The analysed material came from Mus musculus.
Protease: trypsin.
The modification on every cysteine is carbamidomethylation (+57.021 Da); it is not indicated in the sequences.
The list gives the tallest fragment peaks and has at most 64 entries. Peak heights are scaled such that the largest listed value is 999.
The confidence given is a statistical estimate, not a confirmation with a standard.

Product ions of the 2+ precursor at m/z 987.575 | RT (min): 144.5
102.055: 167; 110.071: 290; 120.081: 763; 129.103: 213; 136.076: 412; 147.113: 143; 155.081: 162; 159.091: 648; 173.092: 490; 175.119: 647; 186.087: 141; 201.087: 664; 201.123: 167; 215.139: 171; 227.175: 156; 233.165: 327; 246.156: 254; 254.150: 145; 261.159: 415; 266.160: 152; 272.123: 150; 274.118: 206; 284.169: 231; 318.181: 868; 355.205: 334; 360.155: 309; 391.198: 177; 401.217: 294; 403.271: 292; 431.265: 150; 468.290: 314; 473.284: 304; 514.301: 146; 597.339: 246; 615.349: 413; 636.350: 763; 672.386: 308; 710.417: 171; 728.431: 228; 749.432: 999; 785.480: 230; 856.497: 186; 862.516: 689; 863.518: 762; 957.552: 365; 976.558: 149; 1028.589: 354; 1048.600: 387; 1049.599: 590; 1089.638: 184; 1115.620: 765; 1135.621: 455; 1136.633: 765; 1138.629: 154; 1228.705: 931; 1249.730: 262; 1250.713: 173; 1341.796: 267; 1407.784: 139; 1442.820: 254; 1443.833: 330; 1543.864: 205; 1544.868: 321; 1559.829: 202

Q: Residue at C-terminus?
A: That is lysine (K).

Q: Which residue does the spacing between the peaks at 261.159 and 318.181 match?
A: Here the gap is 57.022, a match for glycine (G) with its residue mass of 57.021.

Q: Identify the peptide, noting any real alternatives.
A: LFGLTTILSATALGFLAHK
Confidence in the match: 0.99

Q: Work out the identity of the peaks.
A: 110.071 (imm. H) | 120.081 (imm. F) | 129.103 (y_1-H2O) | 147.113 (y_1) | 233.165 (a_2) | 261.159 (b_2) | 266.160 (y_2-H2O) | 284.169 (y_2) | 318.181 (b_3) | 355.205 (y_3) | 403.271 (a_4) | 431.265 (b_4) | 468.290 (y_4) | 514.301 (b_5-H2O) | 615.349 (y_5) | 672.386 (y_6) | 728.431 (b_7-H2O) | 785.480 (y_7) | 856.497 (y_8) | 957.552 (y_9) | 1028.589 (y_10) | 1115.620 (y_11) | 1228.705 (y_12) | 1341.796 (y_13) | 1442.820 (y_14) | 1443.833 (y_14 isotope) | 1543.864 (y_15) | 1544.868 (y_15 isotope)
Likely interfering peptide: AEADTFMFGGHDTTASALSWILYNLAR/3 at m/z 986.81, with 175.119 (y_1) | 201.087 (b_2) | 246.156 (y_2) | 272.123 (b_3) | 473.284 (y_4) | 636.350 (y_5) | 749.432 (y_6) | 862.516 (y_7) | 1048.600 (y_8) | 1135.621 (y_9)